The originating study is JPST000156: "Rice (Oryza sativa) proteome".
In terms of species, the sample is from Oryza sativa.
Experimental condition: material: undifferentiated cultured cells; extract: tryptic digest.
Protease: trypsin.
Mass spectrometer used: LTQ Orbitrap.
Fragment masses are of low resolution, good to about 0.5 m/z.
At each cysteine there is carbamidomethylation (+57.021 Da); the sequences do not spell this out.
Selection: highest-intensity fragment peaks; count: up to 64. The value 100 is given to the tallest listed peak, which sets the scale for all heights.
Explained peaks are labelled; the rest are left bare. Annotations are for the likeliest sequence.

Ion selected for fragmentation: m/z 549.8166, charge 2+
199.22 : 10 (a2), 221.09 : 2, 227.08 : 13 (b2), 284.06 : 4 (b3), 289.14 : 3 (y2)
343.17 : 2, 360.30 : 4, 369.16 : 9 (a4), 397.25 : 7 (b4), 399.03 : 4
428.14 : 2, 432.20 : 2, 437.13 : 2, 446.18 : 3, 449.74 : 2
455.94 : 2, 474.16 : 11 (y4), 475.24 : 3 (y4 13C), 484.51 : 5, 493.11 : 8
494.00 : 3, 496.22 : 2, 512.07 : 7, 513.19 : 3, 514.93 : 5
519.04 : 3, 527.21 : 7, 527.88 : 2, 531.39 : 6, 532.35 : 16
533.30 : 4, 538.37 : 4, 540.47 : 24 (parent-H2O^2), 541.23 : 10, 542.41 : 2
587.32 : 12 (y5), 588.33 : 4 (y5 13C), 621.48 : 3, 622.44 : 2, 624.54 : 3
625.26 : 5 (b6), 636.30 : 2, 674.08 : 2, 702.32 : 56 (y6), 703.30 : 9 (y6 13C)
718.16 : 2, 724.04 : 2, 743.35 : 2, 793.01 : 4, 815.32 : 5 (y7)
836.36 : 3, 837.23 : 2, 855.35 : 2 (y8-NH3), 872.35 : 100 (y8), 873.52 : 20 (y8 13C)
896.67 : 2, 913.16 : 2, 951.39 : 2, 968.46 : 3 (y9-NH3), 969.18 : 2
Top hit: IIGIDLNANR [confident, 99%]
Modifications: none
Formula: C47H83N15O15
Calculated mass: 1097.6193 Da
Precursor mass error: -0.6 ppm
Intensity explained: 68%
Measured neutral mass: 1097.619 Da
Stretches of unproven order: N7-A8, N9-R10